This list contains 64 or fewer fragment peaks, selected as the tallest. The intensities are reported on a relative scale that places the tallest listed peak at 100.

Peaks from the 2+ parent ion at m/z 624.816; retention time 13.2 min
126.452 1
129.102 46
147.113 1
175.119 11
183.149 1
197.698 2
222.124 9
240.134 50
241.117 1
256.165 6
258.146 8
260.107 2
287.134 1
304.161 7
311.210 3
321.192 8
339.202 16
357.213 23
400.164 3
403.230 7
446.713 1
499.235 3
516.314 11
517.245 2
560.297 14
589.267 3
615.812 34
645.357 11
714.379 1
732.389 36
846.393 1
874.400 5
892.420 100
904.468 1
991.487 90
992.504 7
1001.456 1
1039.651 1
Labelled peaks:
y1 +R: 175.119
y2 +E: 304.161
y3 +V: 403.230
y4 +L: 516.314
y5 +E: 645.357
y6 +S: 732.389
y7 +C(cam): 892.420
y7 2+: 446.713
y8 +V: 991.487
y9 2+ +K: 560.297
b2 +EK: 258.146
b3 +V: 357.213
b4 +C(cam): 517.245
y2-NH3: 287.134
y6-H2O: 714.379
b2-H2O: 240.134
b2-NH3: 241.117
b3-H2O: 339.202
b4-H2O: 499.235
precursor-H2O 2+: 615.812
internal-VC(cam): 260.107
Putative peptide: EKVC(cam)SELVER, confident
Matched intensity: 81% | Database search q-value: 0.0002 | From protein: Small ribosomal subunit protein uS10 domain-containing protein (SMACR_05897, A0A8S8ZYX1) | Protein positions: 135-144 | Species: Sordaria macrospora | Neutral mass: 1247.617 Da | Stretches of unproven order: none

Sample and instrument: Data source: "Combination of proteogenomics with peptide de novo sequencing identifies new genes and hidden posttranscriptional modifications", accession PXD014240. The sample is from Sordaria macrospora. Conditions of this sample: strain: R19027 (wild type); genotype: wild type; genome: PRJNA391581; material: mycelium; time: 7 days; medium: BMM liquid medium; method: trypsin digestion, pH 8. The proteins were cleaved with trypsin.